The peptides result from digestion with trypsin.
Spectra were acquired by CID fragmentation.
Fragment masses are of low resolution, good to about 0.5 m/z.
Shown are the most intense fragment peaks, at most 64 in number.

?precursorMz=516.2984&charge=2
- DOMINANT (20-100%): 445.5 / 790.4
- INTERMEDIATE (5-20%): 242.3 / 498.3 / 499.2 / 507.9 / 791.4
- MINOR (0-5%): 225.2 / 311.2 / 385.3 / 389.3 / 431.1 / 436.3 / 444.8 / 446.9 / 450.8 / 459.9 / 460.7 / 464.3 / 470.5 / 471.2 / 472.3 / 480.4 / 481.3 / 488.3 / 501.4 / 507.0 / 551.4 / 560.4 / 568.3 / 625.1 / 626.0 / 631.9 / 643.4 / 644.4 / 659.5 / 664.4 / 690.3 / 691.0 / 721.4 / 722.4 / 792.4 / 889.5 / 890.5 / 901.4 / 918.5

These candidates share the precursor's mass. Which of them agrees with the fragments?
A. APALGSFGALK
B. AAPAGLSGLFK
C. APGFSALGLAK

B
Tally of matched b and y ions: 4 for A, 12 for B and 5 for C.

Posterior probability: 99%
Explained peaks: y9 2+ (445.5); y7 (721.4); y9 (889.5); b6 (481.3); y7 M+1 (722.4); y9 M+1 (890.5)